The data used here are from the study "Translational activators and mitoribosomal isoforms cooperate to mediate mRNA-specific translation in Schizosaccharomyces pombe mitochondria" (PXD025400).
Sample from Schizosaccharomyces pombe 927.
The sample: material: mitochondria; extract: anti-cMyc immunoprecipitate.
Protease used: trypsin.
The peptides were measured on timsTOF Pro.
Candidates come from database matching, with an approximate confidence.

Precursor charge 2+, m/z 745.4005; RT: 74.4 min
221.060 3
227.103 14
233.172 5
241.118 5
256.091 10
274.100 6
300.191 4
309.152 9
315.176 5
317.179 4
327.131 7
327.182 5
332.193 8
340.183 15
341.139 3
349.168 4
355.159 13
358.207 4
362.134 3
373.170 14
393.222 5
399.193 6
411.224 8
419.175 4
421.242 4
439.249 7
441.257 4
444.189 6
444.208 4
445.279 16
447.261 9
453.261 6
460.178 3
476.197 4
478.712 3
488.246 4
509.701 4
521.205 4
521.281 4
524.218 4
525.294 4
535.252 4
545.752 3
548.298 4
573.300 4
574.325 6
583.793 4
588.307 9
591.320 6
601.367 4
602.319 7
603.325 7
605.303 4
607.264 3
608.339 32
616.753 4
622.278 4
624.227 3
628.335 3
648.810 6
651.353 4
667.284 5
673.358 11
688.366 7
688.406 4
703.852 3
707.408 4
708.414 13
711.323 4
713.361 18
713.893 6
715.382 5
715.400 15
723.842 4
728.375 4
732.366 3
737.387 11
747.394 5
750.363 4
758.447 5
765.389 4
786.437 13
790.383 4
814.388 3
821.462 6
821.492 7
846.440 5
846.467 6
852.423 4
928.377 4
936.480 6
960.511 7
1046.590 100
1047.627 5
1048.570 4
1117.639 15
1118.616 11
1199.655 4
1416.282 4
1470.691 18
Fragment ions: 256.091 = b(3)-H2O, 274.100 = b(3), 332.193 = y(3), 340.183 = PEI internal, 355.159 = b(4)-H2O, 373.170 = b(4), 411.224 = APEI internal, 444.208 = b(5), 445.279 = y(4), 447.261 = VYIA internal, 591.320 = y(5)-NH3, 602.319 = PEIVY internal, 608.339 = y(5), 707.408 = y(6), 715.400 = PEIVYI internal, 765.389 = b(8)-H2O, 1046.590 = y(9), 1117.639 = y(10), 1199.655 = y(11)-NH3
First choice: DGTVAPEIVYIANK
Probability: 99%
Chemical formula: C67H108N16O22
Share of listed intensity explained: 39%
Bond coverage: 7 of 13
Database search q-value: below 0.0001
Species: Schizosaccharomyces pombe
Measured neutral mass: 1488.786 Da
Residues whose order the peaks leave open: D1-T3, P6-I8, A12-K14